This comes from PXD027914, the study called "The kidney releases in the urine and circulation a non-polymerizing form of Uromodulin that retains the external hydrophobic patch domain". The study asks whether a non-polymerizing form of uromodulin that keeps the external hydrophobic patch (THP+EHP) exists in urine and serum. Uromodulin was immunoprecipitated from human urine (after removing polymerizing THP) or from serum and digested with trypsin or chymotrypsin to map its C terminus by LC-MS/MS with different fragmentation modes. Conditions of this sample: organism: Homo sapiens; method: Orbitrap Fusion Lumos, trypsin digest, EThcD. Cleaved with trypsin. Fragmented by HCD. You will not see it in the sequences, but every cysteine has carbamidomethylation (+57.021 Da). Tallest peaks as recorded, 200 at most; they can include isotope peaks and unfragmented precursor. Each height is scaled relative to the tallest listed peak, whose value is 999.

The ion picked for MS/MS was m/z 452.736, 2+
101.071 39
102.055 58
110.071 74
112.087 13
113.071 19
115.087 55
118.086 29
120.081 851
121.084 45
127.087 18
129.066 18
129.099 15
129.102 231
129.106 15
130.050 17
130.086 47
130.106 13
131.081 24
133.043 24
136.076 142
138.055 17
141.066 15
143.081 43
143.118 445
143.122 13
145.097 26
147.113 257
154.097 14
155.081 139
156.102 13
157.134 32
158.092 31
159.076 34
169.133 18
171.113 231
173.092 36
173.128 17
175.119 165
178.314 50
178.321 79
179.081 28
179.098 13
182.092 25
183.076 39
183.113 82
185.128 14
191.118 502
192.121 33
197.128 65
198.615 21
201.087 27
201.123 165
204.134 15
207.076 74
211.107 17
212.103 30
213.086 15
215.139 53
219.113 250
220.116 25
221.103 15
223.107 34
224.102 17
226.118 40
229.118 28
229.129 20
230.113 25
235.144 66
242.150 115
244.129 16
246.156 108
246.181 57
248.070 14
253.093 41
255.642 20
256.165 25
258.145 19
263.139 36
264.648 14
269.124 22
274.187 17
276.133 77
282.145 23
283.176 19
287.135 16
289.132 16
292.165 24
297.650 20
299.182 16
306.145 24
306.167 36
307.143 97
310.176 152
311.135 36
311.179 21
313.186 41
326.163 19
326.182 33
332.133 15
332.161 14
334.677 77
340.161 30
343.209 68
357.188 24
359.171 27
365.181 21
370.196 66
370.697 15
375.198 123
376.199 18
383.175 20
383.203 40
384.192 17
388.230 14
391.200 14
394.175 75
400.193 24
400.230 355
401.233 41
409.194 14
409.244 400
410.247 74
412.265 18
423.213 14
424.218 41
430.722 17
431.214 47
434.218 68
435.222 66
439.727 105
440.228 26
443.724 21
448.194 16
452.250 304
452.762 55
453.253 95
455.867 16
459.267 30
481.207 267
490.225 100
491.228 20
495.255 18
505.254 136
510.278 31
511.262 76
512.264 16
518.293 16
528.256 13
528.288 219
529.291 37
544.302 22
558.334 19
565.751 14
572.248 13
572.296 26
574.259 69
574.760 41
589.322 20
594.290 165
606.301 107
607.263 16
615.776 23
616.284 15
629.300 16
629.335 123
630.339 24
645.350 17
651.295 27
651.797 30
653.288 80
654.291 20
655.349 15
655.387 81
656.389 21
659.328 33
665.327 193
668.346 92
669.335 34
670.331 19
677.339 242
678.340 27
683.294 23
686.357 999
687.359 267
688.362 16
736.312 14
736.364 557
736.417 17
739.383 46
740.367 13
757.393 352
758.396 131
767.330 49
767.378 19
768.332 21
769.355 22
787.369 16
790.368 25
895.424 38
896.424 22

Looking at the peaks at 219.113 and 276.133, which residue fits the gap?
Observed difference: 57.020. Matching residue: glycine (G). Residue mass: 57.021.

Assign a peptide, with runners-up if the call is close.
* FAGTQGPAR (0.99)

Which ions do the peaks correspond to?
- 101.071: immonium Q
- 112.087: immonium R-NH3
- 120.081: immonium F
- 121.084: immonium F M+1
- 127.087: GP-CO internal
- 129.066: AG internal
- 131.081: GT-CO internal
- 141.066: GT-H2O internal
- 155.081: GP internal
- 158.092: y1-NH3
- 159.076: GT internal
- 175.119: y1
- 191.118: a2
- 192.121: a2 M+1
- 212.103: TQ-H2O internal
- 219.113: b2
- 220.116: b2 M+1
- 226.118: GPA internal
- 229.129: y2-NH3
- 230.113: TQ internal
- 246.156: y2
- 264.648: y5 2+
- 269.124: GTQ-H2O internal
- 276.133: b3
- 287.135: GTQ internal
- 306.167: y6-H2O 2+
- 326.182: y3-NH3
- 334.677: y7-H2O 2+
- 343.209: y3
- 359.171: b4-H2O
- 370.196: y8-H2O 2+
- 370.697: y8-H2O 2+ M+1
- 383.203: y4-NH3
- 400.230: y4
- 401.233: y4 M+1
- 511.262: y5-NH3
- 512.264: y5-NH3 M+1
- 528.288: y5
- 529.291: y5 M+1
- 629.335: y6
- 630.339: y6 M+1
- 668.346: y7-H2O
- 669.335: y7-NH3
- 686.357: y7
- 687.359: y7 M+1
- 688.362: y7 M+2
- 739.383: y8-H2O
- 740.367: y8-NH3
- 757.393: y8
- 758.396: y8 M+1
Probably co-isolated: EVATACVR [z=2] - b2 229.118, y2 274.187, y3 434.218, y4 505.254, y5 606.301, y6 677.339